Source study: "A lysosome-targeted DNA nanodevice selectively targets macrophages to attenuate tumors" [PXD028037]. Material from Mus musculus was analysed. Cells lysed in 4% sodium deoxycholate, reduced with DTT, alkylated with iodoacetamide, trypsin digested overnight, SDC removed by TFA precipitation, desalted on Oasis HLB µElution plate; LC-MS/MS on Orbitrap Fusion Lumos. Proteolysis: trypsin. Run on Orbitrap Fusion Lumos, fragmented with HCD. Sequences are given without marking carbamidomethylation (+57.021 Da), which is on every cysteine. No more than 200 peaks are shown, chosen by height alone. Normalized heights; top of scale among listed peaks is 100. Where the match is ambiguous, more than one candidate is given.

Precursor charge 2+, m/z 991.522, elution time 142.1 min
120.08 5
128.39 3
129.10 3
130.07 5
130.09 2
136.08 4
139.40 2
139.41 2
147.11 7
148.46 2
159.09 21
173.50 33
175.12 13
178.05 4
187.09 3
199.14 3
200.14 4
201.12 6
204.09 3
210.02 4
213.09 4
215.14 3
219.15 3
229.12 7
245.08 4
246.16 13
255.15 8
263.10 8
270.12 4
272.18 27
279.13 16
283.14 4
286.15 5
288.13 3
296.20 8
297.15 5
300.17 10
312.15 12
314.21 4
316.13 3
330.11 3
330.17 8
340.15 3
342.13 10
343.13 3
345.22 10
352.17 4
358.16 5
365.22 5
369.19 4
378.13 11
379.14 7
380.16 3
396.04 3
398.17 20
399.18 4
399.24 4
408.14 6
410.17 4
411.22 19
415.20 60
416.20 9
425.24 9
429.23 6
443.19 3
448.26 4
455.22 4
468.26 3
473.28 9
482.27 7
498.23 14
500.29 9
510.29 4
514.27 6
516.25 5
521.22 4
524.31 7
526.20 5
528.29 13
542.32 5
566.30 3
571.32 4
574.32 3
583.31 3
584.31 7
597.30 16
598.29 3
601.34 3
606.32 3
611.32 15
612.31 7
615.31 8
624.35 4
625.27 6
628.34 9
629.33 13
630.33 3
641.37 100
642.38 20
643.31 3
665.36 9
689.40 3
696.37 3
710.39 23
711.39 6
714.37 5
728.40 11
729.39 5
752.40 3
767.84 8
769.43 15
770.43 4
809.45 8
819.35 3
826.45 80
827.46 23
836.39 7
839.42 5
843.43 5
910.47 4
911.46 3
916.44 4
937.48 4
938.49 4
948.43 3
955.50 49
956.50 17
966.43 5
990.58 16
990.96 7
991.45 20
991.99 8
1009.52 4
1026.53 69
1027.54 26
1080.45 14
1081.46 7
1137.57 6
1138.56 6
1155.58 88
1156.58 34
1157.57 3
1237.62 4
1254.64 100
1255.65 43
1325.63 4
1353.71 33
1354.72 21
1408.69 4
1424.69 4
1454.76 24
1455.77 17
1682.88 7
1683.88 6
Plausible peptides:
* WLDLTVVEAEGQPAQVAR 0.99
Modified residues: none
Matched intensity: 65%
Bonds covered: 15 of 17
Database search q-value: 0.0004
Protein: Protein THEMIS2 (Themis2, Q91YX0)
Taxon: Mus musculus
Explained peaks:
641.37	y(6)
1254.64	y(12)
1155.58	y(11)
826.45	y(8)
1026.53	y(10)
415.20	b(3)
955.50	y(9)
1255.65	y(12) M+1
1156.58	y(11) M+1
1353.71	y(13)
272.18	a(2)
1027.54	y(10) M+1
1454.76	y(14)
710.39	b(6)-H2O
827.46	y(8) M+1
159.09	immonium W
1354.72	y(13) M+1
642.38	y(6) M+1
956.50	y(9) M+1
1455.77	y(14) M+1
611.32	b(5)-H2O
769.43	y(7)
629.33	b(5)
246.16	y(2)
175.12	y(1)
312.15	internal-DLT-H2O
728.40	b(6)
345.22	y(3)
300.17	b(2)
416.20	b(3) M+1
473.28	y(4)
330.17	internal-DLT
296.20	internal-LTV-H2O
1682.88	y(16)
229.12	internal-LD
201.12	internal-TV
1683.88	y(16) M+1
1138.56	y(11)-H2O M+1
429.23	internal-DLTV
711.39	b(6)-H2O M+1
1137.57	y(11)-H2O
297.15	internal-QPA
938.49	b(8)-H2O
624.35	y(6)-NH3
1237.62	y(12)-NH3
283.14	internal-GQP
937.48	y(9)-H2O
314.21	internal-LTV
601.34	a(5)
215.14	internal-LT
630.33	b(5) M+1
1157.57	y(11) M+2
752.40	y(7)-NH3
199.14	internal-VV